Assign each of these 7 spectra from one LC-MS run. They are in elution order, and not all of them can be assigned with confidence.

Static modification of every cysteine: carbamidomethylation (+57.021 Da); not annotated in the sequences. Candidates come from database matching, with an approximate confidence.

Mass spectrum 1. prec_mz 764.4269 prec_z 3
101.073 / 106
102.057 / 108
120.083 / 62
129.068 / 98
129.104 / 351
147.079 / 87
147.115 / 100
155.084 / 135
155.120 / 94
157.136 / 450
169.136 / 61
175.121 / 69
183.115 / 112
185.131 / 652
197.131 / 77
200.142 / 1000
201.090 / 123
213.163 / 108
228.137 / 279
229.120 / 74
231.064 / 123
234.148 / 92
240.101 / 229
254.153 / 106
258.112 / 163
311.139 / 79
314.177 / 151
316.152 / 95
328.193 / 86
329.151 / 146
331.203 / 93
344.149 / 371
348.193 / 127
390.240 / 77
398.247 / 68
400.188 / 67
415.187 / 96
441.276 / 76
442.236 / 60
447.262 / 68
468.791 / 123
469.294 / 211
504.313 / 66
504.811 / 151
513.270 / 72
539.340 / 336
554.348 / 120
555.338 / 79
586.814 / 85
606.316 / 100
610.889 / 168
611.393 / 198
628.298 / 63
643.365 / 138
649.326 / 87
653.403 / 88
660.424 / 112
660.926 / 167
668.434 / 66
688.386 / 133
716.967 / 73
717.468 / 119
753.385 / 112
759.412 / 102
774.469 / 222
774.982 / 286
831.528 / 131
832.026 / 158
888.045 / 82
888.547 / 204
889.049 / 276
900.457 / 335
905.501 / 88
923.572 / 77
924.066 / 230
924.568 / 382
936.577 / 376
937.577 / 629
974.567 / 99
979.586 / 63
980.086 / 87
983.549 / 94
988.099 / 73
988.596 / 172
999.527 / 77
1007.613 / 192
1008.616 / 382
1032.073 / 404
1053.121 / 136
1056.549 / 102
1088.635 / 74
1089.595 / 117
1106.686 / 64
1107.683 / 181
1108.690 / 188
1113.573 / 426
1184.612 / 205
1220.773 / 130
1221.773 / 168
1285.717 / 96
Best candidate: NIPGVTVVAHDNVTVLDVVSNK as its M+1 isotope
Match confidence: tentative, 45%
Lower-ranked matches: N[Deamidated]IPGVTVVAHDNVTVLDVVSNK (speculative, 20%)
A deamidated peptide is hard to tell from a heavier isotope of the unmodified one.
Peak labels for the first candidate:
m/z 200.142: a2
m/z 1032.073: y20(2+)
m/z 129.104: y1-18
m/z 228.137: b2
m/z 688.386: y20(3+)
m/z 348.193: y3
m/z 147.115: y1
m/z 974.567: y9
m/z 983.549: y19(2+)
m/z 905.501: y17(2+)
m/z 447.262: y4

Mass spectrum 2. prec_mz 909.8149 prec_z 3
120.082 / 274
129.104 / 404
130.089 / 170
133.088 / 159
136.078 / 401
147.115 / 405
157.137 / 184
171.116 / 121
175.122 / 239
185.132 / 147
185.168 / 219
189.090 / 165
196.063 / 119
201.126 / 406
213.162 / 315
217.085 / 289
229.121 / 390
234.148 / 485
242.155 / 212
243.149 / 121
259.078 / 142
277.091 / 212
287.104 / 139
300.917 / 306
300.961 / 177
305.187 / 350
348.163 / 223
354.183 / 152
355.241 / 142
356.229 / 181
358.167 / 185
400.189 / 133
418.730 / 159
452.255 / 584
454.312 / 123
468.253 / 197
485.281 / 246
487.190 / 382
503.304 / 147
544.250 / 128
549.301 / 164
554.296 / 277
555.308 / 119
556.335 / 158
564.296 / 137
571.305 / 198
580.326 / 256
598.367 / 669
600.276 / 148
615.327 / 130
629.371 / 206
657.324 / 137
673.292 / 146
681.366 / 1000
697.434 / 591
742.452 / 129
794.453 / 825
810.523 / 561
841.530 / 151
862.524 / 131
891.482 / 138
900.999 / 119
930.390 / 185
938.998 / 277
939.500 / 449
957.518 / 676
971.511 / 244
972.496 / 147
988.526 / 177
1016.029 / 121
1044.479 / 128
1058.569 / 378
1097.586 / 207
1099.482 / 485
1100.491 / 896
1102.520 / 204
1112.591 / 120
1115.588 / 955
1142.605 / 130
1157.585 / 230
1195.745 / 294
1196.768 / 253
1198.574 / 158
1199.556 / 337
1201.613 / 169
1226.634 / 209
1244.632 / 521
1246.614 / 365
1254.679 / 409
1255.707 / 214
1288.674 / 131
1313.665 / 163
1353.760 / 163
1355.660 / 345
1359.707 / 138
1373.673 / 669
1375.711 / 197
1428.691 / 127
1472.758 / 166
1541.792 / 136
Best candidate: NKELIVIGGGDSAVEEGTYLTQFASK as its M+1 isotope
Match confidence: firm, 99%
Lower-ranked matches: n/a
Calculated monoisotopic mass: 2725.3810 Da
Peak labels:
m/z 681.366: y6
m/z 1115.588: y10
m/z 794.453: y7
m/z 957.518: y8
m/z 598.367: b5
m/z 1373.673: y12
m/z 697.434: b6
m/z 452.255: y4
m/z 810.523: b7
m/z 1244.632: y11
m/z 234.148: y2
m/z 939.500: y8-18
m/z 1254.679: b13
m/z 201.126: int(VE-28)
m/z 147.115: y1
m/z 129.104: y1-18
m/z 136.078: imm. Y
m/z 229.121: int(VE)
m/z 1058.569: y9
m/z 305.187: y3
m/z 1355.660: y12-18
m/z 213.162: int(IV)
m/z 120.082: imm. F
m/z 485.281: b4
m/z 185.168: int(IV-28)
m/z 1226.634: y11-18
m/z 1097.586: y10-18
m/z 468.253: b4-17
m/z 358.167: int(VEE)
m/z 130.089: y1-17
m/z 1472.758: y13
m/z 1353.760: b14
m/z 354.183: b3-18
m/z 287.104: int(GGGD)
m/z 171.116: int(IG)
m/z 243.149: b2

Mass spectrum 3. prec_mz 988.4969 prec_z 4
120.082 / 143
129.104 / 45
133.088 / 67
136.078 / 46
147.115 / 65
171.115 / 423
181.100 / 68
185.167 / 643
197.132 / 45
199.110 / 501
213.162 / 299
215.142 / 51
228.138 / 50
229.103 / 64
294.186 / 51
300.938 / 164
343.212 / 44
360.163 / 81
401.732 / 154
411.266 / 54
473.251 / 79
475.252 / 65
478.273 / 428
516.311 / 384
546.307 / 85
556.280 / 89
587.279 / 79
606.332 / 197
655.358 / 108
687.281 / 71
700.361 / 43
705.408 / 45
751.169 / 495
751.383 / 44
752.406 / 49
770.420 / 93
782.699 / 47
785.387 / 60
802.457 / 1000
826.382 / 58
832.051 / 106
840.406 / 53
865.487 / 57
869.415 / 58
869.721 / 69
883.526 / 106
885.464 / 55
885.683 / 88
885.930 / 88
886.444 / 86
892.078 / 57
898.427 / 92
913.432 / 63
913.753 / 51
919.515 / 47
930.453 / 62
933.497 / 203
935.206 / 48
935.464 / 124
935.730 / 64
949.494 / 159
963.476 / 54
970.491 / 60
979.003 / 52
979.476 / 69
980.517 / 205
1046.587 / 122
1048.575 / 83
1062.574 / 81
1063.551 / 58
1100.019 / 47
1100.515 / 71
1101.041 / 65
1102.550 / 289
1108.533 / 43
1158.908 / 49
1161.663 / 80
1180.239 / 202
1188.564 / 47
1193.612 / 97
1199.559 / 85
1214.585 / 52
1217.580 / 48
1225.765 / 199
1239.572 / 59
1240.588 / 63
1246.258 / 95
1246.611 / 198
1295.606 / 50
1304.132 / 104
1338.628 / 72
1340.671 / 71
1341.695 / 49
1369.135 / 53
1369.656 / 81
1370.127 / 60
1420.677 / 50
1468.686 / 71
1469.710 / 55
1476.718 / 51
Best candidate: VLPTPMMNIIN[Deamidated]GGSHADNKVDFQEFMIM[Oxidation]PVGAPSFK as its M+1 isotope
Match confidence: tentative, 50%
Lower-ranked matches: VLPTPMMNIINGGSHADNKVDFQEFM[Oxidation]IMPVGAPSFK as its M+2 isotope (speculative, 20%); VLPTPMMNIINGGSHADNKVDFQEFMIM[Oxidation]PVGAPSFK as its M+2 isotope (speculative, 5%)
Peak labels for the first candidate:
m/z 802.457: y8
m/z 185.167: a2
m/z 478.273: y4
m/z 213.162: b2
m/z 980.517: b9-17
m/z 1246.611: y34(3+)
m/z 606.332: y6
m/z 949.494: y9
m/z 401.732: y8(2+)
m/z 120.082: imm. F
m/z 935.464: y34(4+)+i
m/z 1193.612: y11
m/z 1062.574: y10
m/z 587.279: int(PMMNI)
m/z 1468.686: y27-17(2+)
m/z 147.115: y1
m/z 475.252: y9(2+)
m/z 930.453: y16(2+)
m/z 411.266: b4
m/z 963.476: b26(3+)
m/z 294.186: y2
m/z 1420.677: y26(2+)
m/z 228.138: int(VGA)
m/z 935.206: y34(4+)
m/z 129.104: y1-18
m/z 705.408: y7
m/z 700.361: int(PMMNII)

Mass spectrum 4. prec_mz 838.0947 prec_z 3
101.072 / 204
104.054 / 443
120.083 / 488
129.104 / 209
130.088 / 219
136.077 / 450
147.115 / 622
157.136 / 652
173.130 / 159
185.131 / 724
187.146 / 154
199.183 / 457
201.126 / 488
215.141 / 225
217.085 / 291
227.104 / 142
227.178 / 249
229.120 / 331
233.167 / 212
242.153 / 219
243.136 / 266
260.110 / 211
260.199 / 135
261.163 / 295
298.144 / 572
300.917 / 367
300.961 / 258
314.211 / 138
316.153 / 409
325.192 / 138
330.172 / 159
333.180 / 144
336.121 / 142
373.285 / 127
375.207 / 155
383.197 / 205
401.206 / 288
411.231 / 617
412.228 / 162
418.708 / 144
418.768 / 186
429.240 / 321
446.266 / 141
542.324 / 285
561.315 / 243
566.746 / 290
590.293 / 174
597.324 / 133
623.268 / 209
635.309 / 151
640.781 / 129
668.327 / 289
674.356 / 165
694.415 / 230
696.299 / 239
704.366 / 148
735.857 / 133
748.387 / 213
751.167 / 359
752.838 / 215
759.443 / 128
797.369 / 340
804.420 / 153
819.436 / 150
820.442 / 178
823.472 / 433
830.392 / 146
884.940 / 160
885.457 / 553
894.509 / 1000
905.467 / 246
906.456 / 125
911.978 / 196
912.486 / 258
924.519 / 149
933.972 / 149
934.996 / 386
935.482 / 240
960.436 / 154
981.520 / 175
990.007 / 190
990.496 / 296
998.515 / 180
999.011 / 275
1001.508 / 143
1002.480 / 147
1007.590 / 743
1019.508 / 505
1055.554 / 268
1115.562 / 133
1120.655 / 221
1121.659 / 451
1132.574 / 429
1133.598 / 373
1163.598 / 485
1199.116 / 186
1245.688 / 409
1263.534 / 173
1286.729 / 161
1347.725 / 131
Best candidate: M[Oxidation]VHNGIEYGDMQLIAESYALLK as its M+1 isotope
Match confidence: fair, 80%
Lower-ranked matches: MVH[Oxidation]NGIEYGDMQLIAESYALLK as its M+1 isotope (speculative, 15%)
Same sequence; the site is what is uncertain.
Peak labels for the first candidate:
m/z 894.509: y8
m/z 1007.590: y9
m/z 147.115: y1
m/z 1121.659: y10+i
m/z 136.077: imm. Y
m/z 104.054: imm. M
m/z 823.472: y7
m/z 797.369: b7
m/z 566.746: b10(2+)
m/z 668.327: b6
m/z 401.206: int(IAES)
m/z 999.011: y18-17(2+)
m/z 1055.554: y19-18(2+)
m/z 696.299: b12(2+)
m/z 694.415: y6
m/z 1120.655: y10
m/z 130.088: y1-17
m/z 752.838: b13(2+)
m/z 623.268: b11-18(2+)
m/z 129.104: y1-18
m/z 101.072: imm. Q
m/z 998.515: y18-18(2+)
m/z 1263.534: b11
m/z 412.228: y7(2+)
m/z 187.146: y3(2+)
m/z 960.436: b8
m/z 336.121: int(YGD)
m/z 260.199: y2
m/z 373.285: y3

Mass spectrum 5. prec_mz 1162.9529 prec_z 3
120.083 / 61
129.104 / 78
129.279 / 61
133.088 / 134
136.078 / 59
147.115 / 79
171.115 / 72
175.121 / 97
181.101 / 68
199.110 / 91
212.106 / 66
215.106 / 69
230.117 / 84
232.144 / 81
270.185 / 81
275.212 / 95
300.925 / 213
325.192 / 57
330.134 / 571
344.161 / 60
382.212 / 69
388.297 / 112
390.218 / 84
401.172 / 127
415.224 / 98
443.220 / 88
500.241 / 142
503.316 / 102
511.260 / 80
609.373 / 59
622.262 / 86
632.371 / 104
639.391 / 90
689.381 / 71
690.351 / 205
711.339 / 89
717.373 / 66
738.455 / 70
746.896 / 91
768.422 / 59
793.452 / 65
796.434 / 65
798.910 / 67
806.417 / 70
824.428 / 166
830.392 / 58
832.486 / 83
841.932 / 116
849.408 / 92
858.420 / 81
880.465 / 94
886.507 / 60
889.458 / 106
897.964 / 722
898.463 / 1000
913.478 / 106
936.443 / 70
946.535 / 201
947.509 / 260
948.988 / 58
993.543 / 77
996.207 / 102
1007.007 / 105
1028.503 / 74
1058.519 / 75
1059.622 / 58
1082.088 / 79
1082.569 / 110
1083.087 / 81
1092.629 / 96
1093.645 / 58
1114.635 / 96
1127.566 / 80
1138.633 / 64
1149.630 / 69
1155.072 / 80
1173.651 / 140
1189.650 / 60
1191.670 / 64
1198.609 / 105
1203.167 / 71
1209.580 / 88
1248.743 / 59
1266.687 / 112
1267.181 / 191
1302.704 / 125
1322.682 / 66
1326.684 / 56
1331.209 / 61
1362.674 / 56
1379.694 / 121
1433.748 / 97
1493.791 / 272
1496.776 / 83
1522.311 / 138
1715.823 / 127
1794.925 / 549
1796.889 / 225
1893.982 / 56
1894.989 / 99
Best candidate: VDDLGPNLEGAQLGLVVPTYMENINSIEDLKK as its M+2 isotope
Match confidence: firm, 99%
Lower-ranked matches: n/a
Calculated monoisotopic mass: 3483.7807 Da
Peak labels:
m/z 898.463: y15(2+)+i
m/z 897.964: y15(2+)
m/z 330.134: b3
m/z 1794.925: y15
m/z 947.509: y16(2+)
m/z 946.535: y8
m/z 1267.181: y23(2+)+i
m/z 824.428: b8
m/z 500.241: b5
m/z 1173.651: y10
m/z 401.172: int(DDLG)
m/z 1302.704: y11
m/z 1379.694: b14
m/z 1266.687: y23(2+)
m/z 388.297: y3
m/z 889.458: y15-17(2+)
m/z 632.371: y5
m/z 503.316: y4
m/z 1894.989: y16+i
m/z 415.224: a4
m/z 1433.748: y12
m/z 275.212: y2
m/z 711.339: b7
m/z 1209.580: b12
m/z 443.220: b4
m/z 622.262: int(PTYME)
m/z 832.486: y7
m/z 270.185: int(GLV)
m/z 511.260: int(PNLEG)
m/z 1082.088: y19(2+)
m/z 147.115: y1
m/z 129.104: y1-18
m/z 806.417: b8-18
m/z 936.443: b9-17
m/z 382.212: int(LGPN)
m/z 215.106: b2
m/z 798.910: y13(2+)
m/z 1322.682: b13
m/z 717.373: y12(2+)
m/z 796.434: a8
m/z 1138.633: y20(2+)
m/z 1331.209: y24(2+)
m/z 136.078: imm. Y
m/z 1059.622: y9
m/z 325.192: int(PNL)
m/z 1893.982: y16
m/z 1362.674: b14-17

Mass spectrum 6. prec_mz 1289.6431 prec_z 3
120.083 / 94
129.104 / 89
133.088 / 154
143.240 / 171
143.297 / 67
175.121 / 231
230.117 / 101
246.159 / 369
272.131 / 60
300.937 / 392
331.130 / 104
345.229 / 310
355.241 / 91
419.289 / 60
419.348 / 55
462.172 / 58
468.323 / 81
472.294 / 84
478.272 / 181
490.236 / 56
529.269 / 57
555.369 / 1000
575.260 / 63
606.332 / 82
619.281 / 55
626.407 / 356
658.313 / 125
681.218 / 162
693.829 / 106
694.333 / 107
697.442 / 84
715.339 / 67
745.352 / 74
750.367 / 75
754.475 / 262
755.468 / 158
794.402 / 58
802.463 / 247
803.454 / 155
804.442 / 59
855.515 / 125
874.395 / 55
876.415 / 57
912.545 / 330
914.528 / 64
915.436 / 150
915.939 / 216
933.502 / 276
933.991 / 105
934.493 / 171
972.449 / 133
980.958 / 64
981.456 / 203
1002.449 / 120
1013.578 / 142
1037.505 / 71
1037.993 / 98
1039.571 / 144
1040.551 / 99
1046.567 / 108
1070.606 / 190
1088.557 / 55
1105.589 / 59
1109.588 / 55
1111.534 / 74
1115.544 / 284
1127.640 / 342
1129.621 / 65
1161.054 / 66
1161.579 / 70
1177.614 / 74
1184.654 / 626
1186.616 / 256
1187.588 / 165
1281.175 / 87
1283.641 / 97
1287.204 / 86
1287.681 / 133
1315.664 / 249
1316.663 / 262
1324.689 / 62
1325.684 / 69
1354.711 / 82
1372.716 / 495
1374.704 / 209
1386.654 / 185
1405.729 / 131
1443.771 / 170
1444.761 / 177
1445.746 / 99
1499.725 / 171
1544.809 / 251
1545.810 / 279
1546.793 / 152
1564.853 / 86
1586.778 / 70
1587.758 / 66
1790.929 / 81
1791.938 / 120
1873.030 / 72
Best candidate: KAAEESEEQIAEALSGADMIFVTAGMGGGTGTGAAPIVAR as its M+3 isotope
Match confidence: good, 90%
Lower-ranked matches: n/a
Calculated monoisotopic mass: 3862.8717 Da
Peak labels:
m/z 555.369: y5
m/z 1184.654: y14
m/z 1372.716: y16
m/z 246.159: y2
m/z 626.407: y6
m/z 1127.640: y13
m/z 912.545: y10
m/z 345.229: y3
m/z 1115.544: b10
m/z 1545.810: y18+i
m/z 754.475: y8
m/z 1544.809: y18
m/z 175.121: y1
m/z 915.939: b18(2+)+i
m/z 981.456: b19(2+)+i
m/z 1070.606: y12
m/z 1386.654: b13
m/z 1499.725: b14
m/z 1443.771: y17
m/z 915.436: b18(2+)
m/z 1013.578: y11
m/z 972.449: b19-17(2+)
m/z 658.313: b12(2+)
m/z 855.515: y9
m/z 1002.449: b9
m/z 1791.938: y20+i
m/z 694.333: b13(2+)+i
m/z 693.829: b13(2+)
m/z 331.130: int(SGAD)
m/z 230.117: int(TAG)
m/z 120.083: imm. F
m/z 697.442: y7
m/z 1354.711: y16-18
m/z 1790.929: y20
m/z 750.367: b14(2+)
m/z 745.352: b7
m/z 1037.505: b20(2+)
m/z 1586.778: b15
m/z 980.958: b19(2+)
m/z 529.269: b5
m/z 874.395: b8

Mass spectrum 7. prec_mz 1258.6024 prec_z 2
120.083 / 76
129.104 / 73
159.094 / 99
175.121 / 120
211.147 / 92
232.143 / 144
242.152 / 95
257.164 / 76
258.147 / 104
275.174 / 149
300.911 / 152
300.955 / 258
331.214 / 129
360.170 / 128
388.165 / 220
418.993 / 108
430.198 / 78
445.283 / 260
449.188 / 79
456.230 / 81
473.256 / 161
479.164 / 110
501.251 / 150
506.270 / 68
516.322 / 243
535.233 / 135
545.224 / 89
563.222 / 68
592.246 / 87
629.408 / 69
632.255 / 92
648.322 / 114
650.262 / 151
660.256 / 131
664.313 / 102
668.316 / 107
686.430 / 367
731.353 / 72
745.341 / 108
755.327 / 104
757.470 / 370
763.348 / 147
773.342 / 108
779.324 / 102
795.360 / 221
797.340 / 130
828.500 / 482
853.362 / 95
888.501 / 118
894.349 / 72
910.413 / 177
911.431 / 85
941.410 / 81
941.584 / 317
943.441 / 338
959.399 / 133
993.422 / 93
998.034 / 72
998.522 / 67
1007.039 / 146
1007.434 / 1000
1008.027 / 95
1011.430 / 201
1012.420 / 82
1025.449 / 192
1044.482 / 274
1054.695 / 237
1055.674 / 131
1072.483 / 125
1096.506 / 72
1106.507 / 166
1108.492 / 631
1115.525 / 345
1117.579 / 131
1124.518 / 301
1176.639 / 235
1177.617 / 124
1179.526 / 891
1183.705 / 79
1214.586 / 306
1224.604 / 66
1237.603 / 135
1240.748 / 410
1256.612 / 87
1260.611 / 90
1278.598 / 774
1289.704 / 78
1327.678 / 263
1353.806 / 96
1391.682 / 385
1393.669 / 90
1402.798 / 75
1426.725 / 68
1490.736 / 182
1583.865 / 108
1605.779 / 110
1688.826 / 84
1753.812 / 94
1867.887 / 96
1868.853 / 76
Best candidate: ISGGWFDFDVIVATPDMM[Oxidation]GEVGR as its M+1 isotope
Match confidence: good, 85%
Lower-ranked matches: ISGGWFDFDVIVATPDM[Oxidation]MGEVGR as its M+1 isotope (speculative, 10%)
Same sequence; the site is what is uncertain.
Calculated monoisotopic mass: 2514.1559 Da
Peak labels for the first candidate:
m/z 1007.434: y9
m/z 1179.526: y11
m/z 1278.598: y12
m/z 1108.492: y10
m/z 1391.682: y13
m/z 1115.525: y11-64
m/z 943.441: y9-64
m/z 1124.518: b10
m/z 1327.678: y13-64
m/z 795.360: y7
m/z 388.165: int(SGGW)
m/z 1025.449: b9
m/z 1490.736: y14
m/z 910.413: b8
m/z 1106.507: b10-18
m/z 473.256: a5
m/z 501.251: b5
m/z 763.348: b7
m/z 232.143: y2
m/z 1237.603: b11
m/z 331.214: y3
m/z 175.121: y1
m/z 648.322: b6
m/z 1605.779: y15
m/z 745.341: b7-18
m/z 258.147: b3
m/z 664.313: y6
m/z 159.094: imm. W
m/z 1867.887: y17
m/z 449.188: int(WFD)
m/z 120.083: imm. F

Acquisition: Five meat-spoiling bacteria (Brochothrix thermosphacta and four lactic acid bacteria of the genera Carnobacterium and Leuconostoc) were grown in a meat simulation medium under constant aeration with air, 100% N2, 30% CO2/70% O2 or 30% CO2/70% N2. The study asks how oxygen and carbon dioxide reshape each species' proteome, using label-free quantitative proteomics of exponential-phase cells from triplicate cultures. The sample: material: bacterial cells; medium: meat simulation medium; time: exponential growth phase. Cleaved with trypsin. Instrument: Q Exactive HF-X (fragmentation by HCD).